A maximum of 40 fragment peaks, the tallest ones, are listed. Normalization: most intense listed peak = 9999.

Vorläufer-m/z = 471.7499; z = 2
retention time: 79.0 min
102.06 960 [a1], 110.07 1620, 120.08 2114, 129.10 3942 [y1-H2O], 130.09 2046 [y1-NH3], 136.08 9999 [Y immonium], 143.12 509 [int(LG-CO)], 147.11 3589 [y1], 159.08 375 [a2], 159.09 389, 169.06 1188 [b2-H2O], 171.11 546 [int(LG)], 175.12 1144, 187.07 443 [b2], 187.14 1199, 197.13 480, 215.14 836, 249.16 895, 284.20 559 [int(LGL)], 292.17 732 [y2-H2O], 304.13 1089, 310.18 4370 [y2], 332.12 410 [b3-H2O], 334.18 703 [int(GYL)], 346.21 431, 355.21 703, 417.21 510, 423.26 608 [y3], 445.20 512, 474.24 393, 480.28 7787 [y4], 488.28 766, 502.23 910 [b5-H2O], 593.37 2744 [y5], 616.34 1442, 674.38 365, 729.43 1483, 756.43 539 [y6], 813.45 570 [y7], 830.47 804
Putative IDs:
- EGYLGLYK (firm, 99%)
Modifications: none | Elemental formula: C45H67N9O13 | Explained intensity: 72% | Protein: Solute carrier family 25 member 16 (Slc25a16, Q8C0K5) | Protein positions: 87-94

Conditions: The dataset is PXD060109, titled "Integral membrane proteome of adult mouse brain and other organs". The sample was prepared from Mus musculus. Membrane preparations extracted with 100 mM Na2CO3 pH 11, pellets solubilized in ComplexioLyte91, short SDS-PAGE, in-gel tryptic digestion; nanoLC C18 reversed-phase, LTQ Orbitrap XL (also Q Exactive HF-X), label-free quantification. Sample details: genotype: wild type; material: lung; extract: integral membrane fraction (carbonate-extracted); time: adult. Protease used: trypsin.